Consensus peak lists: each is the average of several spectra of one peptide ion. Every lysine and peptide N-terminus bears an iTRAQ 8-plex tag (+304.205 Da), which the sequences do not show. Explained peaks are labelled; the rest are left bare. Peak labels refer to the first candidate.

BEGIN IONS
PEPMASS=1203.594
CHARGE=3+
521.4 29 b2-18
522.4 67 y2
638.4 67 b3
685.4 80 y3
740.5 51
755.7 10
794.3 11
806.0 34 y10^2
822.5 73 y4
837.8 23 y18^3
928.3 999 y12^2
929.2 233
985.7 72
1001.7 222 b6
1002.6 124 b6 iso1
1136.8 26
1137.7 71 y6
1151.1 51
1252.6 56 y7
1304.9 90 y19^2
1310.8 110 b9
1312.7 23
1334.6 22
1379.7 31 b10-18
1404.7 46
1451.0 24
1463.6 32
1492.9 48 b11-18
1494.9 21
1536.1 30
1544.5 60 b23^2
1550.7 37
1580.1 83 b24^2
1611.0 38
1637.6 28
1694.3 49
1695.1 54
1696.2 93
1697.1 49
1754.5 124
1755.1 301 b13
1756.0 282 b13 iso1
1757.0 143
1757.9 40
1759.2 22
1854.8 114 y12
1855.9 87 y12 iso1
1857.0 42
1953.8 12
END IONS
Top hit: SFVAEYPIVSIEDPFDQDDWEHYAK, very strong, 99%
Formula: C153[13C]14H238N36[15N]2O51; Calculated monoisotopic mass: 3607.7609 Da; Intensity explained: 69%; Cleavages seen: 12 of 24; Protein: Bifunctional enolase 2/transcriptional activator (ENO2, P25696); Position in protein: 289-313; Protein's organism: Arabidopsis thaliana; Residues whose order the peaks leave open: S1-V3, A4-Y6, I8-V9, S10-D13, P14-F15, D16-D18, W20-E21

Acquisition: The sample derives from Arabidopsis thaliana. Fragmented using CID. Fragment m/z values are accurate only to about 0.5.